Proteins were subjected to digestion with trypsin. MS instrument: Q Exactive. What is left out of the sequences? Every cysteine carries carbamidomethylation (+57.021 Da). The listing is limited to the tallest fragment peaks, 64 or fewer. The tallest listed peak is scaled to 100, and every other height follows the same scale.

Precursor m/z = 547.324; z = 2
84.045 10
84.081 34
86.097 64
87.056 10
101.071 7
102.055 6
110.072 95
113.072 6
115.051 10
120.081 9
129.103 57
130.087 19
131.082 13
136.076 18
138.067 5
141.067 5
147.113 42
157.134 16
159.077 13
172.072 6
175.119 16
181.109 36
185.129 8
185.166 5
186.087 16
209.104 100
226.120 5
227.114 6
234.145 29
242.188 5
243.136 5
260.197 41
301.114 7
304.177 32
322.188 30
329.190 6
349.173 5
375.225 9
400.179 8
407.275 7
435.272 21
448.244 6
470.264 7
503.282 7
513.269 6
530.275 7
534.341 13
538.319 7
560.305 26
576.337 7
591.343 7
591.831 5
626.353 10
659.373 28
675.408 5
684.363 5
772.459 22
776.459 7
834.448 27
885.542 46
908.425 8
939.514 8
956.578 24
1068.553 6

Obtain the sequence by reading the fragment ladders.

Since the precursor at m/z 547.324 has charge 2+, its neutral mass is 1092.633 Da.

With water plus a proton (19.018) as the starting point, the y ladder from the C-terminus reads:
y1 147.113: +128.095 = K
y2 260.197: +113.084 = L/I
y3 375.225: +115.028 = D
y(n) 503.282: +128.057 = a gap that may be Q, or A + G (this step gives no order)
y(n) 560.305: +57.023 = G
y(n) 659.373: +99.068 = V
y(n) 772.459: +113.086 = L/I
y(n) 885.542: +113.083 = L/I
y(n) 956.578: +71.036 = A
From: last y ion; to: whole peptide (MH+); difference: 137.06 = H

b ladder, read from the N-terminal end, beginning with a proton (1.007):
b2 209.104: +208.097 = a gap that may be A + H (this step gives no order)
b3 322.188: +113.084 = L/I
b4 435.272: +113.084 = L/I
b5 534.341: +99.069 = V
b(n) 834.448: +300.107 = a gap that may be H + Y, or N + W (this step gives no order)
Final b -> MH+ less water: 241.18 = a gap that may be K + L/I (this step gives no order)

Reading, N- to C-terminus: HALLVG[128.057 Da]DLK (unresolved stretches are given as masses). Leu and Ile weigh the same, so both are written L.

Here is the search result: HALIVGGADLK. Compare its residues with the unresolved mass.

128.057 Da is GA, whose residues add up to 128.059.
Its calculated mass is 1092.629 Da, and the precursor gives 1092.633.

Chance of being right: 99%
Assignments: y1 = 147.113 | y2 = 260.197 | y3 = 375.225 | y5 = 503.282 | y6 = 560.305 | y7 = 659.373 | y8 = 772.459 | y9 = 885.542 | y10 = 956.578 | b2 = 209.104 | b3 = 322.188 | b4 = 435.272 | b5 = 534.341 | b9 = 834.448 | y1-H2O = 129.103 | y1-NH3 = 130.087 | y2-H2O = 242.188 | b3-H2O = 304.177 | a2 = 181.109 | a4 = 407.275 | prec-H2O++ = 538.319 | internal-GG-CO = 87.056 | internal-GG = 115.051 | internal-AL-CO = 157.134 | internal-AL = 185.129 | internal-GGA = 186.087 | internal-GGAD = 301.114 | immonium K-NH3 = 84.081 | immonium L/I = 86.097 | immonium H = 110.072